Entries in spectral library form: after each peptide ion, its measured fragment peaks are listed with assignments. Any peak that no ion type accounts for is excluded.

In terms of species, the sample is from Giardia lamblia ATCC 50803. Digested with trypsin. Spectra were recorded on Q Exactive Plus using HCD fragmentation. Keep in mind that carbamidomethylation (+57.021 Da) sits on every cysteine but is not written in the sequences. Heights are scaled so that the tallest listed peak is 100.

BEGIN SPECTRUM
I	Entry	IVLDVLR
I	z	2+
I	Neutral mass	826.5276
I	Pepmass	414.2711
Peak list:
72.081 / 24 <imm(V)>
86.097 / 100 <imm(L/I)>
158.092 / 2 <y_1-NH3>
175.119 / 8 <y_1>
185.165 / 31 <a_2>
213.160 / 10 <b_2>
288.202 / 2 <y_2>
387.271 / 8 <y_3>
502.297 / 6 <y_4>
615.382 / 24 <y_5>
714.450 / 3 <y_6>
END SPECTRUM
Confidence: confident, 99%

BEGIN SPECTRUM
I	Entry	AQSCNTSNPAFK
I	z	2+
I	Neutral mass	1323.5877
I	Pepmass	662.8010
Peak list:
101.071 / 42 <imm(Q)>
129.102 / 100 <y_1-H2O>
130.087 / 25 <y_1-NH3>
133.043 / 30 <imm(C(cam))>
147.113 / 58 <y_1>
183.077 / 64 <b_2-NH3>
200.103 / 95 <b_2>
287.132 / 22 <b_3>
294.180 / 21 <y_2>
462.270 / 68 <y_4>
764.398 / 27 <y_7>
878.435 / 32 <y_8>
1038.456 / 28 <y_9>
1125.500 / 85 <y_10>
END SPECTRUM
Confidence: confident, 99%

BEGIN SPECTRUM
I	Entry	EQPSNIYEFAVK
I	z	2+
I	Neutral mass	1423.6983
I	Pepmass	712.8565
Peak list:
101.071 / 27 <imm(Q)>
102.055 / 51 <a_1>
120.081 / 41 <imm(F)>
129.102 / 36 <y_1-H2O>
130.086 / 19 <y_1-NH3>
136.076 / 33 <imm(Y)>
147.113 / 35 <y_1>
157.097 / 18 <int. PS-CO>
185.092 / 25 <int. PS>
240.098 / 76 <b_2-H2O>
241.081 / 30 <b_2-NH3>
258.109 / 45 <b_2>
281.124 / 16 <int. PSN-H2O>
299.135 / 30 <int. PSN>
412.219 / 19 <int. PSNI>
464.287 / 22 <y_4>
584.307 / 57 <y_10 2+>
593.329 / 17 <y_5>
756.393 / 47 <y_6>
869.483 / 20 <y_7>
983.524 / 24 <y_8>
1070.551 / 30 <y_9>
1167.605 / 100 <y_10>
END SPECTRUM
Confidence: confident, 99%